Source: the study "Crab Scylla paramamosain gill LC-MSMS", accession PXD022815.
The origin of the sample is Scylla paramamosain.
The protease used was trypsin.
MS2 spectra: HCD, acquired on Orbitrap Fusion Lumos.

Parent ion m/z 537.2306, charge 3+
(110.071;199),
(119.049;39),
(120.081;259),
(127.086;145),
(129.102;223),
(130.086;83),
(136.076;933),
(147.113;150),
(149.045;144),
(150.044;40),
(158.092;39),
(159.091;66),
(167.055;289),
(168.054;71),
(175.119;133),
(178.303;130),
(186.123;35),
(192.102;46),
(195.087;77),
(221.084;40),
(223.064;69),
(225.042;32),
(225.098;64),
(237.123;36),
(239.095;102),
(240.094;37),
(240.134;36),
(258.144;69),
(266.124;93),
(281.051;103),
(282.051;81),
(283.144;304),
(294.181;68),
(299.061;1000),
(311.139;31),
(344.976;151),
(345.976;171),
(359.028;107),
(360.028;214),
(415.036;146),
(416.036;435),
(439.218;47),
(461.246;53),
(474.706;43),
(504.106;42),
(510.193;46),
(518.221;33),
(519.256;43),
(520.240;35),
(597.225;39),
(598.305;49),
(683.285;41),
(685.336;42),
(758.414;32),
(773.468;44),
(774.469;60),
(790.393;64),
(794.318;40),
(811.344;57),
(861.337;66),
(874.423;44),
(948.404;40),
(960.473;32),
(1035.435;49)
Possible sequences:
1. YFYTSHQEDYEK, firm, 99%
Mods: none
Formula: C74H96N16O25
Theoretical neutral mass: 1608.6733 Da
Precursor error: -2.0 ppm
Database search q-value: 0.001
Precursor neutral mass: 1608.670 Da
Explained peaks: Y immonium = 136.076, a2 = 283.144, F immonium = 120.081, y1-H2O = 129.102, H immonium = 110.071, y1 = 147.113, y1-NH3 = 130.086, y2-H2O = 258.144, y6 = 811.344, y8 = 1035.435, y3 = 439.218, int HQED = 510.193, y7++ = 474.706, y5 = 683.285, y6-NH3 = 794.318, y7 = 948.404, y8++ = 518.221, b2 = 311.139